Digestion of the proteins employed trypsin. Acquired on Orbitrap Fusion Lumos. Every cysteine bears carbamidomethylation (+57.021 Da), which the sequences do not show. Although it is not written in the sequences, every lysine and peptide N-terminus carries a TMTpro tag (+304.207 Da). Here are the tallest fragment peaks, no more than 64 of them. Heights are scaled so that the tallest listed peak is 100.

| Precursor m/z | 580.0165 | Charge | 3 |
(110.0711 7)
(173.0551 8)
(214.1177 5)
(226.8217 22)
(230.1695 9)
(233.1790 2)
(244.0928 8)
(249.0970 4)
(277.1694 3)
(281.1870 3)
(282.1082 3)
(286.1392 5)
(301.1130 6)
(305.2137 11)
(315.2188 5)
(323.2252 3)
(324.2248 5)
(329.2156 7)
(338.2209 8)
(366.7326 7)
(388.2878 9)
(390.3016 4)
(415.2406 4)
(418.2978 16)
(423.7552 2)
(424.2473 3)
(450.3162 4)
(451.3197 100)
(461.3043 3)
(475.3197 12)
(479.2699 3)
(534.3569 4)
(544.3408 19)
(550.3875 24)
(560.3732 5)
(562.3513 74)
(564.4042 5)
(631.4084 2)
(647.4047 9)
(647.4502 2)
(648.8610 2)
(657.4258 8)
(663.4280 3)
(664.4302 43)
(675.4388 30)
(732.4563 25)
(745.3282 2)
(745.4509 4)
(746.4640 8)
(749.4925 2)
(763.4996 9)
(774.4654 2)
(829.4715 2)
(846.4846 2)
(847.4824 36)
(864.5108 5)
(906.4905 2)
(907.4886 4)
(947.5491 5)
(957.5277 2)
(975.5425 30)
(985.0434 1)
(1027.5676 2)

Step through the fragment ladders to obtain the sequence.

The precursor ion (m/z 580.0165, charge 3+) has a neutral mass of 1737.028 Da.

y series, C-terminal residue first, counted from water plus a proton (19.018):
y1 451.3197: +432.3019 = K(+304.21)
y2 550.3875: +99.0678 = V
y3 664.4302: +114.0427 = N
y4 763.4996: +99.0694 = V
What remains between the final y ion and the whole peptide (MH+)? 974.54 = a gap, not read here

The b series goes from the N-terminus, and its starting value is a proton (1.007):
b1 418.2978: +417.2905 = L/I with the terminal +304.21
b2 475.3197: +57.0219 = G
b3 562.3513: +87.0316 = S
b4 675.4388: +113.0875 = L/I
b5 732.4563: +57.0175 = G
b6 847.4824: +115.0261 = D
b7 975.5425: +128.0601 = Q

It matches LGSLGDQVNVK, which is 1737.028 Da by calculation. The masses do not tell L from I, so that choice is not read from the ladders.

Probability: 99%
Matched peaks: 451.32 [y1] | 550.39 [y2] | 664.43 [y3] | 763.50 [y4] | 418.30 [b1] | 475.32 [b2] | 562.35 [b3] | 675.44 [b4] | 732.46 [b5] | 847.48 [b6] | 975.54 [b7] | 647.40 [y3-NH3] | 544.34 [b3-H2O] | 657.43 [b4-H2O] | 829.47 [b6-H2O] | 957.53 [b7-H2O] | 390.30 [a1] | 534.36 [a3] | 947.55 [a7] | 173.06 [int GD] | 214.12 [int VN] | 244.09 [int DQ] | 286.14 [int LGD] | 301.11 [int GDQ] | 305.21 [tag ion]